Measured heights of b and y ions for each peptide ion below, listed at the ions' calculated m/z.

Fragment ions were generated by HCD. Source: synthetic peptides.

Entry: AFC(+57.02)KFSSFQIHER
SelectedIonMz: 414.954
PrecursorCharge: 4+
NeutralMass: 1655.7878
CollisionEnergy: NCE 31
MZ: [175.119,219.113,221.114,277.656,304.162,306.159,341.685,426.891,441.220,458.735,480.235,502.251,529.258,552.253,554.305,575.786,639.833,682.363,719.848,829.432,916.464,1003.496,1150.564]
intensity: [0.33,0.10,0.20,0.07,0.27,0.02,0.04,0.04,1.00,0.17,0.23,0.25,0.13,0.01,0.78,0.27,0.17,0.46,0.04,0.16,0.15,0.17,0.08]
ann: ["y1","b2","y3++","y4++","y2","y7+++","y5++","y10+++","y3","y7++","y11+++","y8++","y12+++","b9++","y4","y9++","y10++","y5","y11++","y6","y7","y8","y9"]

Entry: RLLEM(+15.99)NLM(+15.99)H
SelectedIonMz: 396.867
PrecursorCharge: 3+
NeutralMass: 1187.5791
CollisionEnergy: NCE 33
MZ: [156.077,270.192,303.112,383.277,416.196,512.319,530.239,659.354]
intensity: [1.00,0.37,0.10,0.42,0.05,0.38,0.06,0.04]
ann: ["y1","b2","y2","b3","y3","b4","y4","b5"]

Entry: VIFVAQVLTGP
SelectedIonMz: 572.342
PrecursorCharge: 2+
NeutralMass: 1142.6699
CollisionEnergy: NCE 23
MZ: [116.071,213.160,360.228,459.297,685.388,931.525]
intensity: [0.09,1.00,0.45,0.17,0.10,0.23]
ann: ["y1","b2","b3","b4","y7","y9"]

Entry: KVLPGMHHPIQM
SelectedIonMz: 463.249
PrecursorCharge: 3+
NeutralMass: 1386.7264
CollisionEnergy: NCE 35
MZ: [150.058,228.171,278.117,341.255,382.218,391.201,438.307,450.747,488.254,495.329,499.274,524.247,555.816,580.789,619.845,625.313,626.369,762.372,763.428,900.487,1047.486]
intensity: [1.00,0.18,0.24,0.44,0.04,0.01,0.02,0.79,0.05,0.09,0.29,0.05,0.25,0.02,0.03,0.02,0.07,0.01,0.49,0.24,0.03]
ann: ["y1","b2","y2","b3","b7++","y3","b4","b8++","y4","b5","b9++","y9++","b10++","y10++","b11++","y5","b6","y6","b7","b8","y9"]